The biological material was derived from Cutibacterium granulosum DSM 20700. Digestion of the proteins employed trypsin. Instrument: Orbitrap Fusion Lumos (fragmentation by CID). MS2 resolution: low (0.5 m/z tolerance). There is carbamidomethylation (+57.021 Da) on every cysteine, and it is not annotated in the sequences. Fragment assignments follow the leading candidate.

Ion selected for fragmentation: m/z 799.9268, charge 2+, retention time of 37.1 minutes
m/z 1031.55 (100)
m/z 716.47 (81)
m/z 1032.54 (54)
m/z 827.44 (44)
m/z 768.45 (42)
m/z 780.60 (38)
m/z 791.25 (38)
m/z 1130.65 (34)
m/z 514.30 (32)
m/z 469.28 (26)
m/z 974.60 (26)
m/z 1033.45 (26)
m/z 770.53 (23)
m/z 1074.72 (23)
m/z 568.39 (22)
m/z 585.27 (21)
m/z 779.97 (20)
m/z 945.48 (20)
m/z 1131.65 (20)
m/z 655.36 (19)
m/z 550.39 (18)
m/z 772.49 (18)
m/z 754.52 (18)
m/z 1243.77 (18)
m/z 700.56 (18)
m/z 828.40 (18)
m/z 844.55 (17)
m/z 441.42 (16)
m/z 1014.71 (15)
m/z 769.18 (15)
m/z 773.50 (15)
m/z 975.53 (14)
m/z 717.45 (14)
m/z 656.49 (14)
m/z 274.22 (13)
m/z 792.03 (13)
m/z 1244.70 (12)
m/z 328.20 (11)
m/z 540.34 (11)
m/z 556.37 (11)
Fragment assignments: a5 (328.20) | a6 (441.42) | b6 (469.28) | y4 (514.30) | a7 (540.34) | b7-H2O (550.39) | b7 (568.39) | y5 (585.27) | y15^2 (700.56) | b9-H2O (754.52) | y8 (770.53) | b9 (772.49) | precursor-H2O^2 (791.25) | y9 (827.44) | y9 13C (828.40) | y10 (974.60) | y10 13C (975.53) | b13 (1014.71) | y11 (1031.55) | y11 13C (1032.54) | y12 (1130.65) | y12 13C (1131.65) | y13 (1243.77) | y13 13C (1244.70)
Proposed peptides:
  GAAGVLVGFGGGAAHTTR (confidence 0.99)
Modifications: none
Molecular formula: C69H111N23O21
Theoretical neutral mass: 1597.8325 Da
Precursor mass error: +4.1 ppm
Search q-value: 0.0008
Precursor neutral mass: 1597.839 Da
Order not fixed by the main ion series: G1-A3, G4-V5, G11-A13, H15-R18